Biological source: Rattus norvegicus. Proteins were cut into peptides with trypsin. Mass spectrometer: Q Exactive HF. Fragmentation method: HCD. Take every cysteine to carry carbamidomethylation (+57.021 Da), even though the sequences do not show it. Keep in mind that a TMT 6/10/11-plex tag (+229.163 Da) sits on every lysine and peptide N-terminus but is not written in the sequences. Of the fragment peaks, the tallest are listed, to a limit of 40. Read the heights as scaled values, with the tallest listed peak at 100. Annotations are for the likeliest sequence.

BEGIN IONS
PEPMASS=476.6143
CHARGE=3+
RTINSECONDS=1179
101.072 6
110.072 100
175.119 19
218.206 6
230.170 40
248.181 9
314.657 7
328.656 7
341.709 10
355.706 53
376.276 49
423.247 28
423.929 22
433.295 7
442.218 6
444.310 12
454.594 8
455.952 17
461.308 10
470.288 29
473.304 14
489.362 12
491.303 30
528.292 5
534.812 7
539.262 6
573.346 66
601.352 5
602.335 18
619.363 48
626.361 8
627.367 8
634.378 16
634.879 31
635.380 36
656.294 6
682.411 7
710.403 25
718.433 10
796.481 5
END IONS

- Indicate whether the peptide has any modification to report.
  Modifications to report: none.

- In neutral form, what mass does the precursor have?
  That works out to 1426.821 Da: (m/z − 1.00728) × 3.

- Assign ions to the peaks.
  376.276 y1, 491.303 y2, 619.363 y3, 718.433 y4, 573.346 b3, 710.403 b4, 355.706 b4^2+, 601.352 y3-H2O, 602.335 y3-NH3, 682.411 a4, 101.072 Imm-Q, 110.072 Imm-H, 230.170 tag ion

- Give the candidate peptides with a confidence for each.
  1. LTEHVQDK 0.99

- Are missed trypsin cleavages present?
  No, none.